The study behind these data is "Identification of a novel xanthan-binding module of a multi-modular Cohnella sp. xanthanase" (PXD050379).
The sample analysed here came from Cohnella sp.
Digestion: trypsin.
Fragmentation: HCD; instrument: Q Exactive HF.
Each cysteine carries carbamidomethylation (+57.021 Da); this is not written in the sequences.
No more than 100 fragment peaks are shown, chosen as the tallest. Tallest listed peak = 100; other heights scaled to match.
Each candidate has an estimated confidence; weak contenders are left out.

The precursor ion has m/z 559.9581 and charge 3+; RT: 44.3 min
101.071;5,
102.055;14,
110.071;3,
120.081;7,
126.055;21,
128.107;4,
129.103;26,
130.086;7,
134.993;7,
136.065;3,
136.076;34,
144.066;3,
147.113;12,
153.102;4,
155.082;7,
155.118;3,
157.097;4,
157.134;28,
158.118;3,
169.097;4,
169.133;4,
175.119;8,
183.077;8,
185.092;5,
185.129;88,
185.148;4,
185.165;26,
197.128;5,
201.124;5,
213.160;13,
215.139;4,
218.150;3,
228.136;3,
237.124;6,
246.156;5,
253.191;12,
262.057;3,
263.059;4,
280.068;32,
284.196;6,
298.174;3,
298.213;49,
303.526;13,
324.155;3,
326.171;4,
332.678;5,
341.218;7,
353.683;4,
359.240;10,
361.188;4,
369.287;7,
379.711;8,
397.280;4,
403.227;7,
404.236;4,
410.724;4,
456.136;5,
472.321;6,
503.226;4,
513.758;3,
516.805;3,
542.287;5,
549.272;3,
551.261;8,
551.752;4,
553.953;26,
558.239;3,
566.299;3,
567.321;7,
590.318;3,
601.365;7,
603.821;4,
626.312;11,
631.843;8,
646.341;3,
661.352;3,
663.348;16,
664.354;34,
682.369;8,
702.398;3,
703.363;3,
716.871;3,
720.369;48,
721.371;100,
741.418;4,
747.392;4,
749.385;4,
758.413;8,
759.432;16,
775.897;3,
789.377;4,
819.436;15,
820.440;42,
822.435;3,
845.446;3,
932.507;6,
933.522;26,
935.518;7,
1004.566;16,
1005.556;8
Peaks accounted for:
y(1)	175.119
y(2)	246.156
y(3)	359.240
y(9)^2	516.805
y(10)^2	567.321
y(11)^2	631.843
y(12)^2	682.369
a(1)	101.071
prec-H2O^3	553.953
Imm-E	102.055
Imm-F	120.081
Putative peptide: QGETETIRAEGFLAR
Match confidence: 0.90
Modifications: none | Calculated monoisotopic mass: 1676.8482 Da | Bond coverage: 7 of 14
Probably mixed in: IALVGPYGQAK, 2+, precursor 558.83. Ions: y(1) 147.113, b(2) 185.129, y(2) 218.150, b(3) 298.213, b(4) 397.280, y(4) 403.227, y(6) 663.348, y(7) 720.369, y(8) 819.436